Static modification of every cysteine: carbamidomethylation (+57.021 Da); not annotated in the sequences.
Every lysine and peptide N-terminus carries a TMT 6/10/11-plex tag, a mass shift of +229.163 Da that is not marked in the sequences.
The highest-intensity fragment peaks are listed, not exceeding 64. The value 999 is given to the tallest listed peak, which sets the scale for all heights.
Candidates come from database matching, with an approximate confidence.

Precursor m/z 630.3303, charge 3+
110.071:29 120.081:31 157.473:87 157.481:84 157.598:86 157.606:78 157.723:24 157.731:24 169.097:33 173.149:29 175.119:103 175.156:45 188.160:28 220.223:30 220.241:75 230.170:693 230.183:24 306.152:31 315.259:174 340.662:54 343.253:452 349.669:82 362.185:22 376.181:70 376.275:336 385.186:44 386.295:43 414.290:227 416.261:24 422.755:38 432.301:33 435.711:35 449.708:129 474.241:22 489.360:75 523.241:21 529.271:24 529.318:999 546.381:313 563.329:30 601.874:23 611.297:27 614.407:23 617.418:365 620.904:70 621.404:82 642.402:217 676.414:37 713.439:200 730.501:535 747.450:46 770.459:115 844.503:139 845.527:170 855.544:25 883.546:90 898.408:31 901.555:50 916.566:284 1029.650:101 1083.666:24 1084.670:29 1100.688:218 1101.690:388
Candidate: DEHSAEFPALFLQR, fairly confident
Molecular formula: C83[13C]4H130N21[15N]O25
Calculated mass: 1887.9682 Da
Precursor error: +0.5 ppm
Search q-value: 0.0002
Organism: Oceanidesulfovibrio marinus
Order not fixed by the main ion series: D1-E2, L12-Q13
Marked peaks:
110.071 29 imm(H)
120.081 31 imm(F)
157.473 87 unknown
157.481 84 unknown
157.598 86 unknown
157.606 78 unknown
157.723 24 unknown
157.731 24 unknown
169.097 33 unknown
173.149 29 unknown
175.119 103 y1
175.156 45 unknown
188.160 28 unknown
220.223 30 unknown
220.241 75 unknown
230.170 693 intact tag
230.183 24 unknown
306.152 31 b3(2+)
315.259 174 unknown
340.662 54 b4-H2O(2+)
343.253 452 unknown
349.669 82 b4(2+)
362.185 22 unknown
376.181 70 b5-H2O(2+)
376.275 336 unknown
385.186 44 b5(2+)
386.295 43 unknown
414.290 227 unknown
416.261 24 y3
422.755 38 y7(2+)
432.301 33 unknown
435.711 35 unknown
449.708 129 b6(2+)
474.241 22 b2
489.360 75 unknown
523.241 21 b7(2+)
529.271 24 unknown
529.318 999 unknown
546.381 313 unknown
563.329 30 y4
601.874 23 unknown
611.297 27 b3
614.407 23 unknown
617.418 365 unknown
620.904 70 unknown
621.404 82 unknown
642.402 217 unknown
676.414 37 y5
713.439 200 unknown
730.501 535 unknown
747.450 46 y6
770.459 115 unknown
844.503 139 y7
845.527 170 unknown
855.544 25 unknown
883.546 90 unknown
898.408 31 b6
901.555 50 unknown
916.566 284 unknown
1029.650 101 unknown
1083.666 24 unknown
1084.670 29 unknown
1100.688 218 unknown
1101.690 388 unknown
Probably co-isolated: LADIAGLK (2+, m/z 629.91): y1 376.275, b2 414.290, y2 489.360, b3 529.318, y3 546.381, y4 617.418, b4 642.402, b5 713.439, y5 730.501, b6 770.459, y6 845.527, b7 883.546, y7 916.566

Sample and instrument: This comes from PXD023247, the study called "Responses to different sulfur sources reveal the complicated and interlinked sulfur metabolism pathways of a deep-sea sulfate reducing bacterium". Origin (species): Oceanidesulfovibrio marinus. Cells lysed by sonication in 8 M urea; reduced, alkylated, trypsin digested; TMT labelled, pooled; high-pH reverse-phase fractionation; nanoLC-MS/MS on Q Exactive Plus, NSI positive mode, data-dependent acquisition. Experimental condition: run type: fraction series; strain: CS1; material: cells. Proteins were cut into peptides with trypsin. MS/MS on Q Exactive Plus, fragmentation by HCD.